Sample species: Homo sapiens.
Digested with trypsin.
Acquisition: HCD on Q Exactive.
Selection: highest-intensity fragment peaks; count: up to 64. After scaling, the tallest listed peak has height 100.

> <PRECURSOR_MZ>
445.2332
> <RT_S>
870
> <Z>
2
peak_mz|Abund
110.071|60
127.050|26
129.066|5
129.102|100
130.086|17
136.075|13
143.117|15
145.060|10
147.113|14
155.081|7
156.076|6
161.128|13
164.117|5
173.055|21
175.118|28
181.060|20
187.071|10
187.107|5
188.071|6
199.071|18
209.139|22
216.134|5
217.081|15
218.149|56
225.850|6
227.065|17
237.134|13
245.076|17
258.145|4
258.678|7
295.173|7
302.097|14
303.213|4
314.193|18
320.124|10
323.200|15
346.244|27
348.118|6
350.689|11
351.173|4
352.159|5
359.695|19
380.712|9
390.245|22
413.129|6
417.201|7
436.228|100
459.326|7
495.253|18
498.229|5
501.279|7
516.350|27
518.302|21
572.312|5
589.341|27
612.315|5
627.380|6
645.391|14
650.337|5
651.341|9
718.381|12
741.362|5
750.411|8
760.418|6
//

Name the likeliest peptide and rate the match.
EDGEKLAK - 98%

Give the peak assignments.
129.102: y1-H2O
130.086: y1-NH3
147.113: y1
217.081: a2
218.149: y2
227.065: b2-H2O
245.076: b2
302.097: b3
314.193: y6-H2O++
323.200: y6++
380.712: y7++
413.129: b4-H2O
436.228: p-H2O++
459.326: y4
627.380: y6-H2O
645.391: y6
760.418: y7

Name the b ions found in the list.
b2 and b3.